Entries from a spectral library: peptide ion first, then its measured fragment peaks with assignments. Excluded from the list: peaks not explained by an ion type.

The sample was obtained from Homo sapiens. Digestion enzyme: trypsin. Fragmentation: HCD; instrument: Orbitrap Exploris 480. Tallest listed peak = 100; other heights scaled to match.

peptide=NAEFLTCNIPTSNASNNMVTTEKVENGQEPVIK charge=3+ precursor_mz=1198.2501
120.081	5	F immonium
158.092	9	a2
169.060	5	b2-NH3
186.087	39	b2
197.128	6	int PV
260.197	7	y2
277.118	4	int EF
298.102	4	b3-NH3
315.129	35	b3
319.106	6	int TCN
348.156	5	int AEF
432.190	7	int LTCN
445.173	6	b4-NH3
456.317	39	y4
462.197	25	b4
471.220	5	int PTSNA
547.288	5	a5
558.251	6	b5-NH3
575.282	12	b5
585.358	5	y5
659.308	4	b6-NH3
676.328	9	b6
761.333	5	b7-H2O
876.355	5	b8-NH3
884.486	10	y8
893.381	8	b8
988.459	5	b9-H2O
989.447	7	b9-NH3
1006.464	18	b9
1013.524	13	y9
1059.035	5	y19++
1094.553	6	y20++
1112.593	10	y10
1151.565	5	y21++
1195.085	7	y22++
1240.685	8	y11
1285.129	8	y24-H2O++
1285.625	27	y24-NH3++
1294.138	100	y24++
1350.677	7	y25++
1369.722	6	y12
1407.698	5	y26++
1459.200	6	y27++
1470.764	6	y13
1501.221	4	y28-NH3++
1509.725	11	y28++
1566.263	5	y29++
1571.827	19	y14
1670.887	8	y15
Assignment confidence: confident

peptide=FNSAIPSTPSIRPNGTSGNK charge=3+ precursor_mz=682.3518
120.081	40	F immonium
129.102	13	y1-H2O
130.086	3	y1-NH3
147.113	6	y1
157.097	4	int PS-CO
167.082	10	int PS-H2O
185.092	9	int PS
202.082	6	int NS
234.124	4	a2
245.092	7	b2-NH3
255.109	4	int NSA-H2O
261.157	4	y2
262.119	24	b2
268.129	17	int PST-H2O
272.160	3	int SAI
273.119	9	int NSA
286.141	6	int PST
318.177	4	y3
331.140	19	b3-H2O
349.150	12	b3
386.203	3	int NSAI
402.177	19	b4-H2O
403.163	8	b4-NH3
405.211	4	y4
420.187	10	b4
488.251	3	y5-H2O
605.814	3	y12-NH3++
614.325	21	y12++
655.844	7	y13-H2O++
664.848	13	y13++
708.365	9	y14++
747.887	9	y15-H2O++
748.382	14	y15-NH3++
756.892	100	y15++
774.373	5	y8
813.433	8	y16++
892.470	2	y18++
930.469	4	y9
1130.584	3	y11
1210.620	8	y12-NH3
1227.643	29	y12
1328.684	4	y13
1415.721	7	y14
1512.780	9	y15
Assignment confidence: confident

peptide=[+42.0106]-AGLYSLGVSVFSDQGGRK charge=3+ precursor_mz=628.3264
120.081	91	F immonium
129.103	56	y1-H2O
130.086	15	y1-NH3
136.076	100	Y immonium
143.118	34	int GL-CO
147.113	21	y1
171.077	17	b2
171.114	24	int GL
173.129	27	int SL-CO
183.113	25	int SL-H2O
187.108	20	int VS
201.124	30	int SL
223.109	13	int YS-CO
251.103	19	int YS
256.166	39	a3
258.145	23	int SLG
273.158	13	y5++
284.164	52	b3
357.215	16	int SLGV
421.210	15	int GLYS
497.251	16	y9++
540.773	17	y10++
541.277	18	y10++ iso1
545.311	27	y5
590.308	16	y11++
618.821	33	y12++
660.342	14	y6
675.371	18	y13++
718.879	25	y14++
747.374	56	y7
800.405	33	y15++
894.440	67	y8
993.513	33	y9
1080.542	79	y10
1236.628	31	y12
Assignment confidence: confident

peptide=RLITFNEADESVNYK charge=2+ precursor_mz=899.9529
120.081	15	F immonium
129.102	100	y1-H2O
130.087	41	y1-NH3
136.076	92	Y immonium
147.113	77	y1
187.071	16	int AD
214.119	15	int VN
292.164	12	y2-H2O
310.176	95	y2
383.276	24	b3
407.190	31	y3-NH3
424.219	79	y3
523.286	17	y4
530.776	17	b9++
595.294	13	b10++
610.314	23	y5
629.808	28	b11-H2O++
631.393	18	b5
739.360	31	y6
745.435	17	b6
874.479	32	b7
890.942	15	parent-H2O++
891.440	53	parent-NH3++
945.515	40	b8
1060.544	97	b9
1189.588	53	b10
1258.604	38	b11-H2O
1276.616	57	b11
1347.690	76	a12
1375.687	68	b12
1461.734	22	a13
1489.724	84	b13
1624.796	21	y14-H2O
1652.783	19	b14
Assignment confidence: confident